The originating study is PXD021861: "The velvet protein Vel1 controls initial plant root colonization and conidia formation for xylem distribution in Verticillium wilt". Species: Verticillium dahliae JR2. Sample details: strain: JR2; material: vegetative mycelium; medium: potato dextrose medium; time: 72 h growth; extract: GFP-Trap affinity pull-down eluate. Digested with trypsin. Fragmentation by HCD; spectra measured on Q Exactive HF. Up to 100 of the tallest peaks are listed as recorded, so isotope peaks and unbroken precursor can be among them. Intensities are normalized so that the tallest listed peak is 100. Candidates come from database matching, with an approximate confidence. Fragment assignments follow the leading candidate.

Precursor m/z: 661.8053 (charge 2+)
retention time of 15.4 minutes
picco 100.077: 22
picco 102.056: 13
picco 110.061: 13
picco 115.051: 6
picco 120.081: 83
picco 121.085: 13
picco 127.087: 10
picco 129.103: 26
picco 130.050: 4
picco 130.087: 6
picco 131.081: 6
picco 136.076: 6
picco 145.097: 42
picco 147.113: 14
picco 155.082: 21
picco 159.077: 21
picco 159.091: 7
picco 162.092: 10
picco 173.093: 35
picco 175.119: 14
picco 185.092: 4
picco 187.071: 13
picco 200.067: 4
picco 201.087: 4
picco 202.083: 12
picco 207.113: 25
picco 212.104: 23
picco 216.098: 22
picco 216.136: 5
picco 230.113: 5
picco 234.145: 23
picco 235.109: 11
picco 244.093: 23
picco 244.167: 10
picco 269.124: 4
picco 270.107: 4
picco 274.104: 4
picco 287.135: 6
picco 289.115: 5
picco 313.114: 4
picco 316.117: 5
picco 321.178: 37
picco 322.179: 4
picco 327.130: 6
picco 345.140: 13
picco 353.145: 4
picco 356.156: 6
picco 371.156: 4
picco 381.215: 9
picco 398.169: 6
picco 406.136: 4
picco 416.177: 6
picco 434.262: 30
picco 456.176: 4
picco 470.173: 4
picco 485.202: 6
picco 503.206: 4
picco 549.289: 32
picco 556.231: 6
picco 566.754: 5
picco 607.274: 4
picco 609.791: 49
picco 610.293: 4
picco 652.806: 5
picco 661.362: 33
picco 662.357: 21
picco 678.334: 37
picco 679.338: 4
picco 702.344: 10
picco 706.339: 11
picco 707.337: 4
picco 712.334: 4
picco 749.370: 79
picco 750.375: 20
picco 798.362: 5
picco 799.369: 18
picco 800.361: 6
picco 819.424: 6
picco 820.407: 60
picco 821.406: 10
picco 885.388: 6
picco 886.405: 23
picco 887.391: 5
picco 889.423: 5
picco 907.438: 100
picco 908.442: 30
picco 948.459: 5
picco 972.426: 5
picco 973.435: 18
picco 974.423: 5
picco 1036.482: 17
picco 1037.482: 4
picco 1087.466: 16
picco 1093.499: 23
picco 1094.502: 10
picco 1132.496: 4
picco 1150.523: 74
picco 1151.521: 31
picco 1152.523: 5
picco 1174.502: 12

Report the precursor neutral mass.
A neutral mass of 1321.596 Da follows from (m/z − 1.00728) × 2.

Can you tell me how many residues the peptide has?
14 residues in total.

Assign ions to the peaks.
y1 +K 147.113
y2 +S 234.145
y3 +S 321.178
y4 +L 434.262
y5 +D 549.289
y6 +E 678.334
y7 +A 749.370
y8 +A 820.407
y9 +S 907.438
y10 +E 1036.482
y11 +G 1093.499
y12 +G 1150.523
b2 +AT 173.093
b3 +G 230.113
b4 +G 287.135
b5 +E 416.177
b6 +S 503.206
y1-18 129.103
y1-17 130.087
y2-18 216.136
y9-18 889.423
y12-18^2 566.754
b2-18 155.082
b3-18 212.104
b4-18 269.124
b5-18 398.169
b6-18 485.202
a2 145.097
parent-18^2 652.806
internal GG 115.051
internal TG-28 131.081
internal TG 159.077
internal GE 187.071
internal AE 201.087
internal TGG 216.098
internal GGE 244.093
internal GES 274.104
internal AED 316.117
internal TGGE 345.140
immonium E 102.056
y3 13C 322.179
y6 13C 679.338
y7 13C 750.375
y8 13C 821.406
y9 13C 908.442
y10 13C 1037.482
y11 13C 1094.502
y12 13C 1151.521
y12 13C2 1152.523

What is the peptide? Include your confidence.
ATGGESAAEDLSSK (0.99)

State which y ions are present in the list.
y1, y2, y3, y4, y5, y6, y7, y8, y9, y10, y11 and y12.

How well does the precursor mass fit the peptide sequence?
The mass error is -2.8 ppm, as the calculated m/z is 661.8072.

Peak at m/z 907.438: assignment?
m/z 907.438: y9, the last 9 residues (SAAEDLSSK), charge 1+.